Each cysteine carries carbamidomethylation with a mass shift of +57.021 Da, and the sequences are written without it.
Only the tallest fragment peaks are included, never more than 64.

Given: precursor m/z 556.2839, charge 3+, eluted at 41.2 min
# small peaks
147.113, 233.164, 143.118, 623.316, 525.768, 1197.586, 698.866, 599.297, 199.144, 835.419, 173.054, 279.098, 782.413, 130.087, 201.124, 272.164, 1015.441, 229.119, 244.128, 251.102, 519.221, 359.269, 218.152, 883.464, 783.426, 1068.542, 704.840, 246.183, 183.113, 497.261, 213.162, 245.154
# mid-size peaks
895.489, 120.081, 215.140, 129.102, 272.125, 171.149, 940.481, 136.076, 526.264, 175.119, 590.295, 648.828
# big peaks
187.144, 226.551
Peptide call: DGVVVEQGTHDELIR
Estimated confidence: 99%
PTMs: none
Chemical formula: C70H115N21O26
Calculated monoisotopic mass: 1665.8322 Da
Precursor error: -1.4 ppm
Bond coverage: 9 of 14
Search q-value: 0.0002
From protein: Iron-sulfur clusters transporter ATM1, mitochondrial (FOMPIDRAFT_1021314, S8EMV2)
Residues: 664-678
Residues the ladder does not order: D1-G2, H10-I14
Assigned peaks: 173.054 b2; 175.119 y1; 244.128 a3; 272.125 b3; 525.768 y9-H2O 2+; 526.264 y9-NH3 2+; 590.295 y10-H2O 2+; 599.297 b6; 648.828 y11 2+; 782.413 y6; 883.464 y7; 940.481 y8; 1068.542 y9; 1197.586 y10

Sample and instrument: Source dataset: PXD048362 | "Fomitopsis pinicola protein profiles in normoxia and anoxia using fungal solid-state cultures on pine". Sample source (organism): Fomitopsis pinicola. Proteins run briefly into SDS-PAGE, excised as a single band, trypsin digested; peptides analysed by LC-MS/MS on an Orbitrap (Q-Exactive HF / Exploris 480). Digestion of the proteins employed trypsin. Run on Orbitrap Exploris 480.